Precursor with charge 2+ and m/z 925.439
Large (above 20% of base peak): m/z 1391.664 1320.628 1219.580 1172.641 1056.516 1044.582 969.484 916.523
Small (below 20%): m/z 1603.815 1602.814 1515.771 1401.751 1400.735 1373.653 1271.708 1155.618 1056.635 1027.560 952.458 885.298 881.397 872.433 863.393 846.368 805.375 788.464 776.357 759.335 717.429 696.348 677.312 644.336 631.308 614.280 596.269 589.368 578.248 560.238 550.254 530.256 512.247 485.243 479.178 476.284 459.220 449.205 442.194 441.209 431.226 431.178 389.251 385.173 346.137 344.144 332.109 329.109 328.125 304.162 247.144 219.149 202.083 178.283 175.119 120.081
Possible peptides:
1. SNSGLATYSPPMGPVSER: 0.99
PTMs: none
Theoretical neutral mass: 1848.8676 Da
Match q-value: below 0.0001
Species: Homo sapiens
Stretches of unproven order: S1-N2, S3-G4, P11-M12, G13-S16
Annotated peaks:
y1: 175.119
y2: 304.162
y6: 644.336
y8: 872.433
y9: 969.484
y9²⁺: 485.243
y10: 1056.516
y11: 1219.580
y12: 1320.628
y13: 1391.664
b2: 202.083
b4: 346.137
b5: 459.220
b6: 530.256
b7: 631.308
b9: 881.397
y9-NH3: 952.458
y13-H2O: 1373.653
b4-H2O: 328.125
b4-NH3: 329.109
b5-H2O: 441.209
b5-NH3: 442.194
b6-H2O: 512.247
b7-NH3: 614.280
b8-H2O: 776.357
b9-H2O: 863.393
a5: 431.226
int. TYSP: 449.205

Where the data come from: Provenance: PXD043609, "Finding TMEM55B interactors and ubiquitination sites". The sample is from Homo sapiens. Sample details: strain: U2OS; material: cells; genotype: overexpression of TMEM55B-GFP; extract: GFP immunoprecipitation, gel bands. The enzyme used for digestion was trypsin. Acquired on Orbitrap Fusion Lumos with HCD.